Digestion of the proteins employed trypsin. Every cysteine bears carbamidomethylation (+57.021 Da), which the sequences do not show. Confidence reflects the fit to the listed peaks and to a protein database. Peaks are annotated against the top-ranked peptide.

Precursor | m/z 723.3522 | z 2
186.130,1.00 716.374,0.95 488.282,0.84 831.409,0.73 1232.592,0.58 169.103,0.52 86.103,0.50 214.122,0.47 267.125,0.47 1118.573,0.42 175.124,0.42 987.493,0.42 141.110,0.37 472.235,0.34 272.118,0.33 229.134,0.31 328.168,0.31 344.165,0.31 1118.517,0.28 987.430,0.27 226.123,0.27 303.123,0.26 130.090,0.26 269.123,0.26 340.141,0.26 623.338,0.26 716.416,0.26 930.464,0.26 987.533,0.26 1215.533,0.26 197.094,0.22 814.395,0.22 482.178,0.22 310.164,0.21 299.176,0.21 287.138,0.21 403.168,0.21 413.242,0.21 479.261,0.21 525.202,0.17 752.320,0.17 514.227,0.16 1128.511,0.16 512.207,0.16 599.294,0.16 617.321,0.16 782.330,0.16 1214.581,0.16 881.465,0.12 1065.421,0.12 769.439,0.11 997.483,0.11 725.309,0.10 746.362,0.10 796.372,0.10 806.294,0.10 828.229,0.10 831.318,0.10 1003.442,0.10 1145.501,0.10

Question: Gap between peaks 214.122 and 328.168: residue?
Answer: The separation is 114.046, consistent with asparagine (N) at residue mass 114.043.

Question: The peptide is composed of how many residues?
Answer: A total of 13 residues.

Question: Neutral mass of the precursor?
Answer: 1444.690 Da, where the mass equals 2 times (m/z − 1.00728).

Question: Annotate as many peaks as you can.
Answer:
175.124  y1
186.130  a2
197.094  b2-17
214.122  b2
287.138  y2-17
328.168  b3
403.168  internal MGVD
413.242  internal VEAI
488.282  y4
599.294  y5-18
617.321  y5
716.374  y6
814.395  y7-17
831.409  y7
930.464  y8
987.493  y9
1118.573  y10
1214.581  y11-18
1215.533  y11-17
1232.592  y11

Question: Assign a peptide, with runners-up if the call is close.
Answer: NVNMGVDVEAIER - very strong

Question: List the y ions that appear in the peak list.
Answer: y1, y4, y5, y6, y7, y8, y9, y10 and y11.

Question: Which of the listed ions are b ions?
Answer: b2 and b3.

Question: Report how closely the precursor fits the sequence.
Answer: Calculated m/z 723.3563 implies an error of -5.7 ppm.